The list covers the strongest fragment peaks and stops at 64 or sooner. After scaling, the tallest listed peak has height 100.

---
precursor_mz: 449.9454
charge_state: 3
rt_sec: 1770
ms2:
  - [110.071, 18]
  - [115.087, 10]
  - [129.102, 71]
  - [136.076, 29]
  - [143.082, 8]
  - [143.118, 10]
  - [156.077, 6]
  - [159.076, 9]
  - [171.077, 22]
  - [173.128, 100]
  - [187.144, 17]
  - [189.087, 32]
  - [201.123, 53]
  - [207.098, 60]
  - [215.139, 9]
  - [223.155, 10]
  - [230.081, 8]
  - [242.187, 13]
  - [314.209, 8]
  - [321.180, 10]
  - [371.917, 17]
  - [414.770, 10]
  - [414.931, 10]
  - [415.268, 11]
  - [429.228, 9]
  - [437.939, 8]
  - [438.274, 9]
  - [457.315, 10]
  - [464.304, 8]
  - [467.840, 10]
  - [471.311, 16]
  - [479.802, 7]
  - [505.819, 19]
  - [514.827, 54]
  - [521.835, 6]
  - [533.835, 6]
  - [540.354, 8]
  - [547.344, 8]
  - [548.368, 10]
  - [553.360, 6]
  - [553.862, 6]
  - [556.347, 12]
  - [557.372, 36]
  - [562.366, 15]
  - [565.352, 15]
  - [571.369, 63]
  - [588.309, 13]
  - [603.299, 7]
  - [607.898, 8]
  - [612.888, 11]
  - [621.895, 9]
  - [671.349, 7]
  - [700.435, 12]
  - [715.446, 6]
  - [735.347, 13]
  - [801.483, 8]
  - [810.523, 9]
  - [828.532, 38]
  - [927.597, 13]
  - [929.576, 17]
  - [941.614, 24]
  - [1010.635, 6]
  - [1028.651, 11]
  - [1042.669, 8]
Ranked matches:
1. SLIKKGKATTITS (0.99)
Mods: none; Elemental formula: C59H110N16O19; Calculated monoisotopic mass: 1346.8133 Da; Matched intensity: 46%; Cleavages seen: 6 of 12; Measured neutral mass: 1346.814 Da
Ion assignments: 173.128: a2, 187.144: int. TI-CO, 189.087: y2-H2O, 201.123: b2, 207.098: y2, 215.139: int. TI, 242.187: int. IK, 314.209: b3, 464.304: b9^2, 505.819: b10-H2O^2, 514.827: b10^2, 562.366: b11-H2O^2, 565.352: y11-H2O^2, 571.369: b11^2, 612.888: b12-H2O^2, 621.895: b12^2, 927.597: b9, 1010.635: b10-H2O, 1028.651: b10

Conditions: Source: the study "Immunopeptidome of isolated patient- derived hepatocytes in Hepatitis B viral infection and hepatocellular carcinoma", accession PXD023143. Species sampled: Homo sapiens. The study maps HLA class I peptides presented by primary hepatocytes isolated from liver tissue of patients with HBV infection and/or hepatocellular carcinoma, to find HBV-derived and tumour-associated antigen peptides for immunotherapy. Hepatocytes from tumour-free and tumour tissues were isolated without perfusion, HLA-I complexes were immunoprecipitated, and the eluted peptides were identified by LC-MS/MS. Recorded for this sample: extract: HLA-I bound peptides (immunoprecipitation). No protease was added before measurement. Fragment spectra were generated by HCD and measured on Orbitrap Fusion Lumos.